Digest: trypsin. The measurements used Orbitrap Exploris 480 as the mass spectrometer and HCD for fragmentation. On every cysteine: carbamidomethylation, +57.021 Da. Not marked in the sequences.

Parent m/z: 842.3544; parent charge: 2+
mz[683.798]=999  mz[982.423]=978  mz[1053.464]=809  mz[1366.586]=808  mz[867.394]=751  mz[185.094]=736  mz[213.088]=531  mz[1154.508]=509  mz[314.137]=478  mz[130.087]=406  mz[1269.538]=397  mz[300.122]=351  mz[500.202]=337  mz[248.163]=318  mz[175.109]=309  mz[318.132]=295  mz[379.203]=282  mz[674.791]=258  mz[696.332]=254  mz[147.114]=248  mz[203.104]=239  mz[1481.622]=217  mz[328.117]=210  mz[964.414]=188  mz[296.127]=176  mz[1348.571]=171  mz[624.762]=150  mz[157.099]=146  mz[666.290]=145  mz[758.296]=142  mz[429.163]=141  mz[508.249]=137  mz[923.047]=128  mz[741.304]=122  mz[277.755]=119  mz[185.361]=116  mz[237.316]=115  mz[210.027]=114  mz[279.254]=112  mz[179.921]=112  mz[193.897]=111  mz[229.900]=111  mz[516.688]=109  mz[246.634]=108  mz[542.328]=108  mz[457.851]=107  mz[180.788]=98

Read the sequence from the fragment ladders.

The precursor ion (m/z 842.3544, charge 2+) has a neutral mass of 1682.694 Da.

From a start of water plus a proton (19.018), the y ions read from the C-terminal end:
y1 147.114: +128.096 = K
y2 248.163: +101.049 = T
y3 379.203: +131.040 = M
y4 508.249: +129.046 = E
y6 696.332: +188.083 = a gap (could be S + T, in either order)
y8 867.394: +171.062 = a gap (could be G + N, in either order)
y9 982.423: +115.029 = tentatively D
y10 1053.464: +71.041 = A
y11 1154.508: +101.044 = T
y12 1269.538: +115.030 = D
y13 1366.586: +97.048 = P
y14 1481.622: +115.036 = D
How far from the last y ion to MH+? 202.08 = a gap (could be A + M, or T + T, in either order)

Here is the b series, read from the N-terminus and starting from a proton (1.007):
b2 203.104: +202.097 = a gap (could be A + M, or T + T, in either order)
b3 318.132: +115.028 = D

So far the sequence reads {202.097}DPDTA{115.029}{171.062}{188.083}EMTK, with masses in place of the unread parts.

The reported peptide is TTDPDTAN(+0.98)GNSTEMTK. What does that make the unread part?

TT accounts for the 202.097 gap (calc. 202.095).
N(+0.98) accounts for the 115.029 gap (calc. 115.027).
GN accounts for the 171.062 gap (calc. 171.064).
ST accounts for the 188.083 gap (calc. 188.080).
The whole peptide comes to 1682.694 Da, against 1682.694 measured.

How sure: 0.99
Peak identities: 130.09: y1-17, 147.11: y1, 175.11: a2, 185.09: b2-18, 203.10: b2, 213.09: internal DP, 248.16: y2, 296.13: internal TDP-18, 300.12: b3-18, 314.14: internal TDP, 318.13: b3, 328.12: internal DPD, 379.20: y3, 429.16: internal TDPD, 500.20: internal PDTAN(+0.98), 508.25: y4, 674.79: y13-18^2, 683.80: y13^2, 696.33: y6, 867.39: y8, 964.41: y9-18, 982.42: y9, 1053.46: y10, 1154.51: y11, 1269.54: y12, 1348.57: y13-18, 1366.59: y13, 1481.62: y14